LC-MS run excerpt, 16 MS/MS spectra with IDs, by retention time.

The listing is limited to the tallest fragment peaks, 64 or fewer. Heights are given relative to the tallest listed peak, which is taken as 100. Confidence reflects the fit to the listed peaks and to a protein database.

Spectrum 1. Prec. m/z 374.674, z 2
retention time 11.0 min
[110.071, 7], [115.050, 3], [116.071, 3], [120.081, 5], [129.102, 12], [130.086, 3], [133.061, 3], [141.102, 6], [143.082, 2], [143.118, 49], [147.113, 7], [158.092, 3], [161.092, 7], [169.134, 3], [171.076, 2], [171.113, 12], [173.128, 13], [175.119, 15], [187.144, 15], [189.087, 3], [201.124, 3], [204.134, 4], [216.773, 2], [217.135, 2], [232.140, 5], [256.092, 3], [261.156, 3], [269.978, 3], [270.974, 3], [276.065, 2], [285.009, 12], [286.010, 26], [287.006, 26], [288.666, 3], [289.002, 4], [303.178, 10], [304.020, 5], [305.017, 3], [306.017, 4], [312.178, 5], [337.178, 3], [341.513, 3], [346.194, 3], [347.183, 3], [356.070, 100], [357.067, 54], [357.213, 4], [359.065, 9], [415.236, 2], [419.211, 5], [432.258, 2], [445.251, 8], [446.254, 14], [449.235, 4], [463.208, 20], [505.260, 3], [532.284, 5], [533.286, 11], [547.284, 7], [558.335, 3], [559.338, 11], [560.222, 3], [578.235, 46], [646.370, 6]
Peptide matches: {"GLDC[Carbamidomethyl]AGR": "98%"}
Modified residues: carbamidomethylation on C4; Elemental formula: C28H49N11O11S; Intensity explained: 26%; From protein: Adenylosuccinate synthetase (A0A0F7SNP7); Neutral mass: 747.333 Da
Marked peaks: 143.12 -> a2; 578.24 -> y5; 463.21 -> y4; 175.12 -> y1; 171.11 -> b2; 303.18 -> y3; 232.14 -> y2; 158.09 -> y1-NH3; 560.22 -> y5-H2O

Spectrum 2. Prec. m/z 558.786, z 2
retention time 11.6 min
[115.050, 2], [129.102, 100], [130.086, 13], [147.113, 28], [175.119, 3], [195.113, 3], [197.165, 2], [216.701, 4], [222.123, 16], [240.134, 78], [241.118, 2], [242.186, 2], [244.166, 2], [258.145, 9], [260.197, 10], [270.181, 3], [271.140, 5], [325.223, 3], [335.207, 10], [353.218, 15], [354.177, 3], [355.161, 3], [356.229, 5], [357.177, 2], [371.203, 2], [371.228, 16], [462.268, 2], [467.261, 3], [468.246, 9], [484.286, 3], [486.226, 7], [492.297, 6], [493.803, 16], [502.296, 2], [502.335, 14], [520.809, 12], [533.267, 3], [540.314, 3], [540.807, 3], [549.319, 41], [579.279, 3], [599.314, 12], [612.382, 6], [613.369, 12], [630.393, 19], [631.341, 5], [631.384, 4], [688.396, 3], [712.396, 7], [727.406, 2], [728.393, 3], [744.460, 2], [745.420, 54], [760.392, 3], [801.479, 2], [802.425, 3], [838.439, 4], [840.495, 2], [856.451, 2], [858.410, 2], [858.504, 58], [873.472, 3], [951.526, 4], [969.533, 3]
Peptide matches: {"NEK[GG]EVVER": "90%"}
Modified residues: a diglycine remnant of ubiquitin on K3; Elemental formula: C45H77N15O18; Intensity explained: 4%; From protein: Histidine-specific methyltransferase, SAM-dependent (A0A0F7SKU7); Neutral mass: 1115.557 Da
Marked peaks: 486.23 -> b3; 631.34 -> y5; 175.12 -> y1; 484.29 -> y4-H2O; 873.47 -> y6; 502.30 -> y4; 856.45 -> y6-NH3

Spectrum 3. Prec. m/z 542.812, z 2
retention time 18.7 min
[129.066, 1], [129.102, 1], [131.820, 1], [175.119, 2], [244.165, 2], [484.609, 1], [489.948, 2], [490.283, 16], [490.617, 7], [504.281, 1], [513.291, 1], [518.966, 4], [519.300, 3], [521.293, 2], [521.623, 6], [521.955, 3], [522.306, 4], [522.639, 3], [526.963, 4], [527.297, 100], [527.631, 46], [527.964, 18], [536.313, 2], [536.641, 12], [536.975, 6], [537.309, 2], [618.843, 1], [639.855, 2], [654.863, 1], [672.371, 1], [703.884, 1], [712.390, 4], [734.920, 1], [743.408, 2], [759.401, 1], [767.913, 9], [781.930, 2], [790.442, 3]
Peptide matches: {"K[GG]VAPAPYPK": "90%"}
Modified residues: a diglycine remnant of ubiquitin on K1; Elemental formula: C51H81N13O13; Intensity explained: 3%; From protein: 60S ribosomal protein L8 (A0A0F7SPL4); Neutral mass: 1083.609 Da
Marked peaks: 244.17 -> y2; 743.41 -> y7; 672.37 -> y6; 504.28 -> y4; 129.10 -> y1-H2O

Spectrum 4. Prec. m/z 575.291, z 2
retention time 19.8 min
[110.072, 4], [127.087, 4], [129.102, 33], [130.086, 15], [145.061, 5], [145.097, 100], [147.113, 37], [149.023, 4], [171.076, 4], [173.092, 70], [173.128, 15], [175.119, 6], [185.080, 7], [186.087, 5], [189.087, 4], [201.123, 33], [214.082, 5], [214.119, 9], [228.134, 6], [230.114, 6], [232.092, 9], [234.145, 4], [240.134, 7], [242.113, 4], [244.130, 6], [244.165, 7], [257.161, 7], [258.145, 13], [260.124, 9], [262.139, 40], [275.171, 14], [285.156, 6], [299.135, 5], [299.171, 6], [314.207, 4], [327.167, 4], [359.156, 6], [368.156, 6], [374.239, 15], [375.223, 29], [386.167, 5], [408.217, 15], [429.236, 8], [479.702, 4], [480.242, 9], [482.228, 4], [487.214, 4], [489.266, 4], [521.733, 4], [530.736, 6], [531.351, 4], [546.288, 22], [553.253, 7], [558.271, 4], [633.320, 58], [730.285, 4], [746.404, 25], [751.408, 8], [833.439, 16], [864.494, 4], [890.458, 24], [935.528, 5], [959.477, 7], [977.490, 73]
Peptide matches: {"TASGSLSGDVQK": "99%"}
Modified residues: none; Elemental formula: C46H80N14O20; Intensity explained: 73%; From protein: Uncharacterized protein (A0A0F7SR99); Neutral mass: 1148.567 Da
Marked peaks: 145.10 -> a2; 977.49 -> y10; 173.09 -> b2; 633.32 -> y6; 147.11 -> y1; 129.10 -> y1-H2O; 201.12 -> int SL; 746.40 -> y7; 890.46 -> y9; 546.29 -> y5; 833.44 -> y8; 374.24 -> y3; 130.09 -> y1-NH3; 408.22 -> y8-H2O++; 173.13 -> int SL-CO; 275.17 -> y2; 258.15 -> y2-NH3; 260.12 -> b3; 232.09 -> int SGS; 480.24 -> y10-H2O++; 959.48 -> y10-H2O; 257.16 -> y2-H2O; 359.16 -> int SGDV; 228.13 -> int VQ; 145.06 -> int SG; 386.17 -> b5-H2O; 299.14 -> b4-H2O; 214.08 -> int SGS-H2O; 242.11 -> b3-H2O; 489.27 -> y4

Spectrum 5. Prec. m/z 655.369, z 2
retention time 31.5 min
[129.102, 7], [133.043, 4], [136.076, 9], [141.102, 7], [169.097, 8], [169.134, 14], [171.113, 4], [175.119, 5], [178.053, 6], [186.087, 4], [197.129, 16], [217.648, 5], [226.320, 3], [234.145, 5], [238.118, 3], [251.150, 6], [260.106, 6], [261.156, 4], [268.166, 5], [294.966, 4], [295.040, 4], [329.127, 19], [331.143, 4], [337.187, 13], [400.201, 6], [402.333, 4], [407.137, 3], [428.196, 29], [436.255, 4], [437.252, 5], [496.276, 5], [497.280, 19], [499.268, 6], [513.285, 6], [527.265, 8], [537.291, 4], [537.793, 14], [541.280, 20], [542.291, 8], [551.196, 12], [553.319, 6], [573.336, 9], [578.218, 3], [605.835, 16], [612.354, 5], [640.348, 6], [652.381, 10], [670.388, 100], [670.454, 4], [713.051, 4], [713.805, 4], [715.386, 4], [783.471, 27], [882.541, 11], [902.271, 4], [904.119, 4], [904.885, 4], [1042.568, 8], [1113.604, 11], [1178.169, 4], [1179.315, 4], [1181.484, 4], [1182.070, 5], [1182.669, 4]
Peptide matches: {"VPAC[Carbamidomethyl]VLPPK[GG]SK": "98%"}
Modified residues: carbamidomethylation on C4 and a diglycine remnant of ubiquitin on K9; Elemental formula: C58H100N16O16S; Intensity explained: 64%; From protein: Two-component sensor molecule (A0A0F7SLG5); Neutral mass: 1308.723 Da
Marked peaks: 670.39 -> y5; 428.20 -> b4; 783.47 -> y6; 541.28 -> int PAC[Carbamidomethyl]VL; 329.13 -> int PAC[Carbamidomethyl]; 197.13 -> b2; 605.84 -> y10++; 169.13 -> a2; 882.54 -> y7; 1113.60 -> y9; 652.38 -> y5-H2O; 573.34 -> y4; 169.10 -> int PA; 1042.57 -> y8; 527.27 -> b5; 129.10 -> y1-H2O; 141.10 -> int PA-CO; 640.35 -> b6; 499.27 -> a5; 260.11 -> int C[Carbamidomethyl]V; 400.20 -> a4; 268.17 -> b3; 234.15 -> y2; 437.25 -> int PPK[GG]; 612.35 -> a6; 133.04 -> imm(C(cam)); 331.14 -> int AC[Carbamidomethyl]V

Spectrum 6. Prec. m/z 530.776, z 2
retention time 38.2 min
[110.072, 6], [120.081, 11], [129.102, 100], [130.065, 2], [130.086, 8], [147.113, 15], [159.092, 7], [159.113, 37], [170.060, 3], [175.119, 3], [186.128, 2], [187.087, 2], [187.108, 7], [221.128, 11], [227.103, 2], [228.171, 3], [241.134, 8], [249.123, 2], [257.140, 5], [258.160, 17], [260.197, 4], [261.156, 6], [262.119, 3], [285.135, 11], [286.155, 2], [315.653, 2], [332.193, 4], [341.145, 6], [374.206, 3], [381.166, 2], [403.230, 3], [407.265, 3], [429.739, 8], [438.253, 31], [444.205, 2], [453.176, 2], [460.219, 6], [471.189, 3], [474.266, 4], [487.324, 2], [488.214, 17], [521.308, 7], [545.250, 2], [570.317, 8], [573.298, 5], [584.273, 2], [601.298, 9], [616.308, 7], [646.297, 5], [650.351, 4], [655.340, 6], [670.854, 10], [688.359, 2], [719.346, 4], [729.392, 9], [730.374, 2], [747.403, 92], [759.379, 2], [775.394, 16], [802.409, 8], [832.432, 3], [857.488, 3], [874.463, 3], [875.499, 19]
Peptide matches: {"WVSDVAAAGGK": "99%"}
Modified residues: none; Elemental formula: C47H73N13O15; Intensity explained: 36%; From protein: Ribulose-phosphate 3-epimerase (A0A0F7SQZ1); Neutral mass: 1059.537 Da
Marked peaks: 129.10 -> y1-H2O; 258.16 -> a2; 488.21 -> b4; 775.39 -> y9; 147.11 -> y1; 130.09 -> y1-NH3; 187.11 -> y2-NH3; 159.09 -> imm(W); 460.22 -> a4; 261.16 -> y3; 474.27 -> y6; 332.19 -> y4; 874.46 -> y10; 403.23 -> y5; 286.16 -> b2; 688.36 -> y8
Probable co-eluting peptide: SVKPENFIK [z=2] - 260.20 -> y2; 407.27 -> y3; 521.31 -> y4; 650.35 -> y5; 655.34 -> b6; 747.40 -> y6; 802.41 -> b7; 875.50 -> y7

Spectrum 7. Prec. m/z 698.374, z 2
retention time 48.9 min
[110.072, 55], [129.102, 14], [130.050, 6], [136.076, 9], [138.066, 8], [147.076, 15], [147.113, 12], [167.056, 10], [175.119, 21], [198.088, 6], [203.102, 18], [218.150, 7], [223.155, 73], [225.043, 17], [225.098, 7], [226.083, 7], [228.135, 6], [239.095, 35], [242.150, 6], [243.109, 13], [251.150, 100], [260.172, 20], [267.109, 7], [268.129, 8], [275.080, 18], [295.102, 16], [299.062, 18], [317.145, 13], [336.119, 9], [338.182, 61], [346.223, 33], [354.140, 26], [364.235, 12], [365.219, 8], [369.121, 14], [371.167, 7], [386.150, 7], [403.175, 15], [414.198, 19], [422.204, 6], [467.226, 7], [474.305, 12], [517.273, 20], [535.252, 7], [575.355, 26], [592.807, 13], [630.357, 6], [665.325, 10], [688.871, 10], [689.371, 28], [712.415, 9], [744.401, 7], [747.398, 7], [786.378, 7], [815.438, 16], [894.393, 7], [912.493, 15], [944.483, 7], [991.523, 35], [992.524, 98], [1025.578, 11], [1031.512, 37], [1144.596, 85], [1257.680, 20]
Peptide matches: {"QNQLAEHPLFAK": "98%"}
Modified residues: none; Elemental formula: C63H98N18O18; Intensity explained: 20%; From protein: Eukaryotic translation initiation factor 3 subunit K (A0A0F7ST64); Neutral mass: 1394.733 Da
Marked peaks: 110.07 -> imm(H); 689.37 -> p-H2O++; 575.36 -> y5; 354.14 -> b3-NH3; 912.49 -> y8; 129.10 -> y1-H2O; 243.11 -> b2; 147.11 -> y1; 1025.58 -> y9; 712.42 -> y6; 365.22 -> y3; 218.15 -> y2; 225.10 -> b2-H2O; 226.08 -> b2-NH3; 371.17 -> b3; 467.23 -> b4-NH3
Probable co-eluting peptide: HLLSEANLPTSGR [z=2] - 175.12 -> y1; 251.15 -> b2; 364.24 -> b3; 517.27 -> y5; 630.36 -> y6; 744.40 -> y7; 815.44 -> y8; 944.48 -> y9; 1031.51 -> y10; 1144.60 -> y11; 1257.68 -> y12

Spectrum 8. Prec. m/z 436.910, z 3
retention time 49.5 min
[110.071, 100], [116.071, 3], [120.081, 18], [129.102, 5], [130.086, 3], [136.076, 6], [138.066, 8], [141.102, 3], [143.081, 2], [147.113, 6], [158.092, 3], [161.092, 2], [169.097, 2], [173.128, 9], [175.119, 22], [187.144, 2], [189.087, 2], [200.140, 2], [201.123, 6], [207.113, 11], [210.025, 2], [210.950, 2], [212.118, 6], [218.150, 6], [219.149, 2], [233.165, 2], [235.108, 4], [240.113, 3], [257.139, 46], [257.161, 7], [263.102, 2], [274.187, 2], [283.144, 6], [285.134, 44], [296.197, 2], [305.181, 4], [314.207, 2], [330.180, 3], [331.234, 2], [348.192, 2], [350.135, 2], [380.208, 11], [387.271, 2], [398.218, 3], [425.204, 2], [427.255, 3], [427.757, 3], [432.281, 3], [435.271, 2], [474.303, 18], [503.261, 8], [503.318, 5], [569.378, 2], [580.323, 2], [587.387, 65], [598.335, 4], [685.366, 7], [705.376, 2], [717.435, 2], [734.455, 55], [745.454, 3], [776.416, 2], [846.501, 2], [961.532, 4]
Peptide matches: {"LSFDTK[GG]ATIAK": "90%"}
Modified residues: a diglycine remnant of ubiquitin on K6; Elemental formula: C58H97N15O19; Intensity explained: 14%; From protein: Transaldolase (A0A0F7SQE1); Neutral mass: 1307.708 Da
Marked peaks: 120.08 -> imm(F); 173.13 -> a2; 201.12 -> b2; 218.15 -> y2; 147.11 -> y1; 503.32 -> y5; 129.10 -> y1-H2O; 961.53 -> y8; 432.28 -> y4; 130.09 -> y1-NH3; 330.18 -> b3-H2O; 745.45 -> y6; 314.21 -> y3-NH3; 348.19 -> b3; 846.50 -> y7; 200.14 -> y2-H2O; 331.23 -> y3
Probable co-eluting peptide: HFLSIVR [z=2] - 175.12 -> y1; 274.19 -> y2; 285.13 -> b2; 387.27 -> y3; 398.22 -> b3; 474.30 -> y4; 587.39 -> y5; 598.34 -> b5; 734.46 -> y6

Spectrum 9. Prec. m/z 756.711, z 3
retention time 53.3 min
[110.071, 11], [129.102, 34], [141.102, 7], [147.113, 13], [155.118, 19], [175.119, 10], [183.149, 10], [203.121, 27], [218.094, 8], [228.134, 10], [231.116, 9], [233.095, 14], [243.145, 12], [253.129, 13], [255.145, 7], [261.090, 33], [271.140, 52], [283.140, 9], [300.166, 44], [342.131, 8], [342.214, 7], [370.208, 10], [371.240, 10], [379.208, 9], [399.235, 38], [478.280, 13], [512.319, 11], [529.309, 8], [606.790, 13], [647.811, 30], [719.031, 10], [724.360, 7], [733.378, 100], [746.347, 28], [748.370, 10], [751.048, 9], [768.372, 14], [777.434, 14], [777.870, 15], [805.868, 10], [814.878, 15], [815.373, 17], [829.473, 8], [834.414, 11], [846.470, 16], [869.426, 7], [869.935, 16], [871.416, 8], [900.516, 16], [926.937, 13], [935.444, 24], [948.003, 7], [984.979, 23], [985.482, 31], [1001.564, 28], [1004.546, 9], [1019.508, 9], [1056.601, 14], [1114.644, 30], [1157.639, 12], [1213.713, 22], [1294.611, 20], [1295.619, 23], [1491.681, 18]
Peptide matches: {"GK[GG]VQIHPDTDKSDPFWQR": "90%"}
Modified residues: a diglycine remnant of ubiquitin on K2; Elemental formula: C100H150N30O31; Intensity explained: 42%; From protein: Calcium-transporting ATPase (A0A0F7SQ77); Neutral mass: 2267.111 Da
Marked peaks: 733.38 -> y5; 300.17 -> b2; 399.24 -> b3; 985.48 -> y16++ iso1; 746.35 -> y12++; 935.44 -> y7; 984.98 -> y16++; 1491.68 -> y12; 815.37 -> y13++ iso1; 814.88 -> y13++; 768.37 -> b13++; 777.43 -> b6; 478.28 -> int VQIH; 926.94 -> y15-NH3++; 110.07 -> imm(H); 175.12 -> y1; 371.24 -> a3; 805.87 -> y13-H2O++; 379.21 -> int QIH; 283.14 -> b2-NH3; 871.42 -> y14++; 255.15 -> b4-H2O++

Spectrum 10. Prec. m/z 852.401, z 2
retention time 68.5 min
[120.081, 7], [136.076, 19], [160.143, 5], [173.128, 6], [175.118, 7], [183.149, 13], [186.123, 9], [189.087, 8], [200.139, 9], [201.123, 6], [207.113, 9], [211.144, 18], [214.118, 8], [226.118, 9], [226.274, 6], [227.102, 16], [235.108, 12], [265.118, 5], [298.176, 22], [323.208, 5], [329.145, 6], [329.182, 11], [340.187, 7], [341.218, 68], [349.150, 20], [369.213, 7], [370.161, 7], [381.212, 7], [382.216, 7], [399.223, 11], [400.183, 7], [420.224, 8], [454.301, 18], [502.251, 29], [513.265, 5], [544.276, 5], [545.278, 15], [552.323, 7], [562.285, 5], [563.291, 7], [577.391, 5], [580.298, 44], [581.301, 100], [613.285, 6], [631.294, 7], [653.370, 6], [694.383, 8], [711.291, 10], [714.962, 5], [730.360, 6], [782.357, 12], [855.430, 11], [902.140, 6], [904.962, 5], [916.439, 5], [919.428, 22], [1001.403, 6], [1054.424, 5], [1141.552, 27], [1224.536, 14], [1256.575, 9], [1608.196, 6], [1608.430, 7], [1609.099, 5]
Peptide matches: {"YANVDPQWVEPEEK": "99%"}
Modified residues: none; Elemental formula: C77H110N18O26; Intensity explained: 19%; From protein: Eukaryotic translation initiation factor 3 subunit B (PRT1, A0A0F7SQ31); Neutral mass: 1702.787 Da
Marked peaks: 502.25 -> y4; 1141.55 -> y9; 349.15 -> b3; 136.08 -> imm(Y); 235.11 -> b2; 1256.58 -> y10; 207.11 -> a2; 631.29 -> y5; 613.29 -> y5-H2O; 730.36 -> y6; 916.44 -> y7

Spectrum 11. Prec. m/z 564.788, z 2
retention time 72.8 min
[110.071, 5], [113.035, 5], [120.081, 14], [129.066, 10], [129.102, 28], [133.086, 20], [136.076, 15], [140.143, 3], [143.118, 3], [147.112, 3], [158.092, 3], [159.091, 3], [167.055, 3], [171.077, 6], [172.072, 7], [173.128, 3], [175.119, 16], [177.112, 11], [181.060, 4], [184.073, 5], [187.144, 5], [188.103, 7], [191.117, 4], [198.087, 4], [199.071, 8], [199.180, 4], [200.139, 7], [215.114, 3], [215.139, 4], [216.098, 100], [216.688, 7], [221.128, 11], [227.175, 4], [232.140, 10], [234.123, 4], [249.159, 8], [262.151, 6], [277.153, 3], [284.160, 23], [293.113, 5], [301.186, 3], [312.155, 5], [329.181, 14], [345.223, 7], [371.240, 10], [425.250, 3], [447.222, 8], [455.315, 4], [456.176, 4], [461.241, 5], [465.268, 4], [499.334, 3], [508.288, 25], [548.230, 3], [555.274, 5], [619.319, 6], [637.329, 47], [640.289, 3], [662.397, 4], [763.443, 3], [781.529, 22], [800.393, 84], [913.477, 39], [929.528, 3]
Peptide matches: {"TNIYEYIGR": "99%"}
Modified residues: none; Elemental formula: C51H77N13O16; Intensity explained: 59%; From protein: Protein involved in DNA repair (A0A0F7SQR5); Neutral mass: 1127.561 Da
Marked peaks: 216.10 -> b2; 800.39 -> y6; 637.33 -> y5; 913.48 -> y7; 508.29 -> y4; 175.12 -> y1; 136.08 -> imm(Y); 329.18 -> b3; 232.14 -> y2; 249.16 -> int IY-CO; 199.07 -> b2-NH3; 345.22 -> y3; 188.10 -> a2; 619.32 -> y5-H2O; 293.11 -> int YE; 312.16 -> b3-NH3; 198.09 -> b2-H2O; 456.18 -> int YEY; 215.11 -> y2-NH3; 277.15 -> int IY; 301.19 -> a3; 158.09 -> y1-NH3

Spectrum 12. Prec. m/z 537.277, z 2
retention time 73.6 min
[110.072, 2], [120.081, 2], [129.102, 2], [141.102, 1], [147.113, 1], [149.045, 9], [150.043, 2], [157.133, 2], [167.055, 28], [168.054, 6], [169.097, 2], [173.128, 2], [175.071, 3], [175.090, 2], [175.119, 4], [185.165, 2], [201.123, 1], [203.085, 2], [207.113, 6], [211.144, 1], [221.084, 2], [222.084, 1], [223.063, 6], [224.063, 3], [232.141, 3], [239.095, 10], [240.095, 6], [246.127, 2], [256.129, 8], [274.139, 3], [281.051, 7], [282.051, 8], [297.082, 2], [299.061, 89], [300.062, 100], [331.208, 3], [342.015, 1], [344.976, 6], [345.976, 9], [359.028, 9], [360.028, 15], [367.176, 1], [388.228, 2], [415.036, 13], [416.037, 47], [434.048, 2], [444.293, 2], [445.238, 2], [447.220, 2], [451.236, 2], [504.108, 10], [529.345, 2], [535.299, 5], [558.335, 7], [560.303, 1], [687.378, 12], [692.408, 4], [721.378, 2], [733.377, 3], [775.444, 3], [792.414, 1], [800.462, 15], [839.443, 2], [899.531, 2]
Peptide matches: {"SFM[Oxidation]YQLLR": "90%"}
Modified residues: oxidation on M3; Elemental formula: C49H76N12O13S; Intensity explained: 4%; From protein: cyclin-dependent kinase (A0A0F7SU88); Neutral mass: 1072.539 Da
Marked peaks: 207.11 -> a2; 692.41 -> y5; 175.12 -> y1; 775.44 -> y6-CH4SO; 839.44 -> y6; 120.08 -> imm(F); 529.35 -> y4

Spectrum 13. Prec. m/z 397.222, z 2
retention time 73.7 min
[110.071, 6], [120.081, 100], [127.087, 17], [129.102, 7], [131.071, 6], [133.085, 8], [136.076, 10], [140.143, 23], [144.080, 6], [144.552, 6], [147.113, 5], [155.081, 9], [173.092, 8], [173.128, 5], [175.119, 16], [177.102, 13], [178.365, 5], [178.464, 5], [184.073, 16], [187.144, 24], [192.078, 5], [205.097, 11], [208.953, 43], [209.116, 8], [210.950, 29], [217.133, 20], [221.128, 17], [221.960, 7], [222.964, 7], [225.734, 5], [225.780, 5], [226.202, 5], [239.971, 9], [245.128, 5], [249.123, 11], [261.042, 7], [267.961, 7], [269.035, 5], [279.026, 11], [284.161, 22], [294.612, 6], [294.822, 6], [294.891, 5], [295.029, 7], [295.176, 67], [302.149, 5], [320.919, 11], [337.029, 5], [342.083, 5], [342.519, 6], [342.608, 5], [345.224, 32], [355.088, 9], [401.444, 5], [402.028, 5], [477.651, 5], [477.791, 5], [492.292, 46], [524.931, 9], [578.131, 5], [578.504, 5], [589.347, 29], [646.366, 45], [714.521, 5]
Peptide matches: {"FGPFGIR": "99%"}
Modified residues: none; Elemental formula: C39H56N10O8; Intensity explained: 48%; From protein: Arginase deacetylase (A0A0F7SKD8); Neutral mass: 792.429 Da
Marked peaks: 120.08 -> imm(F); 295.18 -> y5++; 492.29 -> y4; 646.37 -> y6; 345.22 -> y3; 589.35 -> y5; 217.13 -> int PF-CO; 127.09 -> int GP-CO; 175.12 -> y1; 177.10 -> a2; 205.10 -> b2; 155.08 -> int GP; 302.15 -> b3; 245.13 -> int PF

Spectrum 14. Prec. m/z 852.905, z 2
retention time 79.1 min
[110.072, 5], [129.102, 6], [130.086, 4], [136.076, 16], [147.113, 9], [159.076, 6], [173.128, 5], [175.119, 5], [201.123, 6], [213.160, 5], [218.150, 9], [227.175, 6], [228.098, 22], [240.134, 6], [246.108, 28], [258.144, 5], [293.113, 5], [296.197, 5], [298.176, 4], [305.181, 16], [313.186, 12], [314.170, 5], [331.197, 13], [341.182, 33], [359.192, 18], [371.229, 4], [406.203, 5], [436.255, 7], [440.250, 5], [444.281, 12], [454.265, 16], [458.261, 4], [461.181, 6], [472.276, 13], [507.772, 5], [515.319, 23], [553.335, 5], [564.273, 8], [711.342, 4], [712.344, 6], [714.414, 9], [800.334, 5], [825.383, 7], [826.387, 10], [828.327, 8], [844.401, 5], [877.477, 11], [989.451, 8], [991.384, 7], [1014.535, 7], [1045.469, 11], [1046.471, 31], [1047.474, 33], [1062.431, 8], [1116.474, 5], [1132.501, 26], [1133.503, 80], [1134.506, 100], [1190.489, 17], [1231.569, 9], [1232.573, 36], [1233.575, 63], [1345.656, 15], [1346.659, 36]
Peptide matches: {"[Gln->pyro-Glu]-QWYETHYAQPLSAK": "99%"}
Modified residues: cyclisation to pyroglutamate on the N-terminus; Elemental formula: C80H109N19O23; Intensity explained: 18%; From protein: 40S ribosomal protein S8 (A0A0F7SIM7); Neutral mass: 1703.795 Da
Marked peaks: 515.32 -> y5; 1190.49 -> b9; 136.08 -> imm(Y); 305.18 -> y3; 877.48 -> y8; 218.15 -> y2; 147.11 -> y1; 714.41 -> y7; 1062.43 -> b8; 828.33 -> b6; 1014.54 -> y9; 201.12 -> y2-NH3; 461.18 -> b3; 129.10 -> y1-H2O; 110.07 -> imm(H); 507.77 -> y9++; 800.33 -> a6; 130.09 -> y1-NH3
Probable co-eluting peptide: TGSILVSGYNFGTGSSR [z=2] - 159.08 -> b2; 175.12 -> y1; 246.11 -> b3; 359.19 -> b4; 406.20 -> y4; 472.28 -> b5; 564.27 -> y6; 711.34 -> y7; 825.38 -> y8; 1045.47 -> y10; 1132.50 -> y11; 1231.57 -> y12

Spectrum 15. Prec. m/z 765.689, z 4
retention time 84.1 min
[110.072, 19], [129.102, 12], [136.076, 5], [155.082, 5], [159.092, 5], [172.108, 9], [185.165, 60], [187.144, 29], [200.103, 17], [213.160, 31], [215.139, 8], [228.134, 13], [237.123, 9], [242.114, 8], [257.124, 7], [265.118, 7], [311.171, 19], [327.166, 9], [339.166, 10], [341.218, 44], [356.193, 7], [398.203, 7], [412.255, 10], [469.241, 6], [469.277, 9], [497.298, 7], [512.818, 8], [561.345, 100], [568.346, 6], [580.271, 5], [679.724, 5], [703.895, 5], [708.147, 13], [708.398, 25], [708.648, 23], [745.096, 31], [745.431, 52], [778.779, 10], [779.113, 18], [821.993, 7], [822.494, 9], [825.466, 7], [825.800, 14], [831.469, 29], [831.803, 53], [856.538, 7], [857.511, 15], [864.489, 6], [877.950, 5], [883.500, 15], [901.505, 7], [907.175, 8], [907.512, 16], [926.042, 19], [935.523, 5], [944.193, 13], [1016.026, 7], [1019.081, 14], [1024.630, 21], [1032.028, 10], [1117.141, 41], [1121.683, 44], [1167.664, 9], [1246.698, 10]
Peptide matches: {"LVQAGVGTTPVWHAALLSHPPAPIRPVFK": "99%"}
Modified residues: none; Elemental formula: C145H227N39O34; Intensity explained: 78%; From protein: Small ribosomal subunit protein mS23 (A0A0F7SF42); Neutral mass: 3058.727 Da
Marked peaks: 561.35 -> y10++; 185.17 -> a2; 831.80 -> y23+++ iso1; 745.43 -> y20+++ iso1; 341.22 -> b3; 1121.68 -> y10; 1117.14 -> y20++; 213.16 -> b2; 745.10 -> y20+++; 831.47 -> y23+++; 708.40 -> b8-H2O; 1024.63 -> y9; 926.04 -> y17++; 110.07 -> imm(H); 779.11 -> y21+++ iso1; 200.10 -> int QA; 907.51 -> y26+++ iso1; 857.51 -> y16++; 883.50 -> y25+++; 1019.08 -> y18++; 228.13 -> int VQ; 129.10 -> y1-H2O; 778.78 -> y21+++; 1246.70 -> y23++; 412.26 -> b4; 1167.66 -> y21++; 172.11 -> int QA-CO; 822.49 -> y15++ iso1; 469.28 -> b5; 512.82 -> y9++; 907.18 -> y26+++; 356.19 -> int VQAG; 901.51 -> b18++; 856.54 -> y7; 257.12 -> int QAG; 821.99 -> y15++; 864.49 -> y24+++; 568.35 -> b6; 159.09 -> imm(W); 679.72 -> y18+++

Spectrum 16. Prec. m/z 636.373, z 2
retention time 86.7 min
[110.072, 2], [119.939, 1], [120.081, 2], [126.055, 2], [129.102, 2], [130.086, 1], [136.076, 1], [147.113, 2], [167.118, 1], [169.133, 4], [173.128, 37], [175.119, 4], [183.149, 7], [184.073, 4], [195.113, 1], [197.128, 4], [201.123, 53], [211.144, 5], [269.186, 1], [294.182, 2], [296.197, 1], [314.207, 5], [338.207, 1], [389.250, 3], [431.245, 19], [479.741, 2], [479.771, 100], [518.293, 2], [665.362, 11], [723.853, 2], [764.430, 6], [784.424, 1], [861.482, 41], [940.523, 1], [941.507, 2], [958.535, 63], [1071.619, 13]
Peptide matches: {"TVLPPVFETLR": "99%"}
Modified residues: none; Elemental formula: C60H98N14O16; Intensity explained: 95%; From protein: Translocase of outer mitochondrial membrane complex, subunit TOM20 (A0A0F7SGB6); Neutral mass: 1270.731 Da
Marked peaks: 479.77 -> y8++; 958.54 -> y8; 201.12 -> b2; 861.48 -> y7; 173.13 -> a2; 431.25 -> y7++; 1071.62 -> y9; 665.36 -> y5; 183.15 -> int LP-CO; 764.43 -> y6; 314.21 -> b3; 211.14 -> int LP; 175.12 -> y1; 197.13 -> int PV; 169.13 -> int PV-CO; 389.25 -> y3; 941.51 -> y8-NH3; 120.08 -> imm(F); 518.29 -> y4; 294.18 -> int PPV; 195.11 -> int PP; 296.20 -> b3-H2O; 940.52 -> y8-H2O; 167.12 -> int PP-CO

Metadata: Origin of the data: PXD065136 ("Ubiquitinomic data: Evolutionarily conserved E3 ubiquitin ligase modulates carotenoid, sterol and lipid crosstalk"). The sample was taken from Phaffia rhodozyma. Recorded for this sample: strain: CBS 6938; genotype: wild type; material: cells; time: 12 h culture; extract: K-ε-GG ubiquitin remnant peptide enrichment. The enzyme used for digestion was trypsin. Data were collected with HCD fragmentation on Q Exactive HF-X.